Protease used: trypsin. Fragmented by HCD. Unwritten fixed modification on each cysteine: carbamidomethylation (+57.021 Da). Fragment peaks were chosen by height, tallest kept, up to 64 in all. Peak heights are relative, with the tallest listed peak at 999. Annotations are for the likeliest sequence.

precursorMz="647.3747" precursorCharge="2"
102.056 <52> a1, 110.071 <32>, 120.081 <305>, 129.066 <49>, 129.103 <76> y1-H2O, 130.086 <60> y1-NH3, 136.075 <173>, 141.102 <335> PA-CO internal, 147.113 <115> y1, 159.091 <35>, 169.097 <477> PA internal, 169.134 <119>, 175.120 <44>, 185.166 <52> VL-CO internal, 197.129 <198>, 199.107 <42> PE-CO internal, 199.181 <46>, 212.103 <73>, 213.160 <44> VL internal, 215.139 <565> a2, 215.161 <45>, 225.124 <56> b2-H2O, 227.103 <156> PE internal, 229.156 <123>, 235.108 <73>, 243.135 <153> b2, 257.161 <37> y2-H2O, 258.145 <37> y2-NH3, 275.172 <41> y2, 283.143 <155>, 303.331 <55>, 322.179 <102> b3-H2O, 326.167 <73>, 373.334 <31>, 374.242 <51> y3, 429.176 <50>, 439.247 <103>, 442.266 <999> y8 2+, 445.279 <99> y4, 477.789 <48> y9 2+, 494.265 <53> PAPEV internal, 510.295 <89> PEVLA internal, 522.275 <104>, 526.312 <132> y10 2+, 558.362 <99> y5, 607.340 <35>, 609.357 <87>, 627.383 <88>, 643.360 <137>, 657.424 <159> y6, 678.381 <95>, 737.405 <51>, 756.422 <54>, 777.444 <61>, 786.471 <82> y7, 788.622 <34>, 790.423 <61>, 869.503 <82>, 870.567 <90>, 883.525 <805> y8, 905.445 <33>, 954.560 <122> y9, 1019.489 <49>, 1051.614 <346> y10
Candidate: EIPAPEVLAVQK, 99%
Chemical formula: C59H100N14O18; Calculated monoisotopic mass: 1292.7340 Da; Precursor error: +0.7 ppm; Explained intensity: 66%; Measured neutral mass: 1292.735 Da; Peptide ends: one end was not made by the enzyme